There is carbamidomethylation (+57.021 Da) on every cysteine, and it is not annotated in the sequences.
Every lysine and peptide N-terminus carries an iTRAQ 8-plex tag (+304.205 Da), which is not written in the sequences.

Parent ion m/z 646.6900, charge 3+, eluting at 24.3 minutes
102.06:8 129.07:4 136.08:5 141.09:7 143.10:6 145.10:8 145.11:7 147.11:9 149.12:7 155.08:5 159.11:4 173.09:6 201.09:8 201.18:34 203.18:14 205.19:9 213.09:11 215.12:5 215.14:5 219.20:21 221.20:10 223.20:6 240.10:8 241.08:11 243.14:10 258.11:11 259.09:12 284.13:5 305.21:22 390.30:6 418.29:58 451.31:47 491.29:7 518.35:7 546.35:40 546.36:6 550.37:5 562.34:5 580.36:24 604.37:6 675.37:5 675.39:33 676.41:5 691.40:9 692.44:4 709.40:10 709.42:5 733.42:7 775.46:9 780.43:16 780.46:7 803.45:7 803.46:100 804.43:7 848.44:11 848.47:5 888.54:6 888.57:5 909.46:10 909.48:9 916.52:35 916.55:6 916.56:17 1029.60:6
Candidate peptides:
* LQEQIIEAEEK [0.99]
Chemical formula: C71[13C]14H144N20[15N]2O28
Calculated monoisotopic mass: 1937.0931 Da
Precursor mass error: -23.1 ppm
Explained intensity: 49%
Bond coverage: 10 of 10
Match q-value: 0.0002
Neutral mass: 1937.048 Da
Identified fragments:
* 451.31 = y1 +K
* 580.36 = y2 +E
* 709.40 = y3 +E
* 780.43 = y4 +A
* 909.48 = y5 +E
* 418.29 = b1 +L
* 546.36 = b2 +Q
* 675.39 = b3 +E
* 803.46 = b4 +Q
* 916.55 = b5 +I
* 562.34 = y2-H2O
* 691.40 = y3-H2O
* 390.30 = a1
* 518.35 = a2
* 775.46 = a4
* 888.54 = a5
* 240.10 = int. QE-H2O
* 241.08 = int. EE-H2O
* 258.11 = int. QE
* 259.09 = int. EE
* 102.06 = imm. E

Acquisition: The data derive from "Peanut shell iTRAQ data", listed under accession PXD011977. Taxonomy: Arachis hypogaea. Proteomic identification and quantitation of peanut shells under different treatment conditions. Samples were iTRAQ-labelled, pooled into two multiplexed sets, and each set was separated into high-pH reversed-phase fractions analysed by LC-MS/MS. Sample details: run type: fraction series; material: shell; extract: high-pH reversed-phase peptide fraction; itraq channels: mixed treatment conditions. The digest was prepared with trypsin. The mass spectrometer was TripleTOF 5600.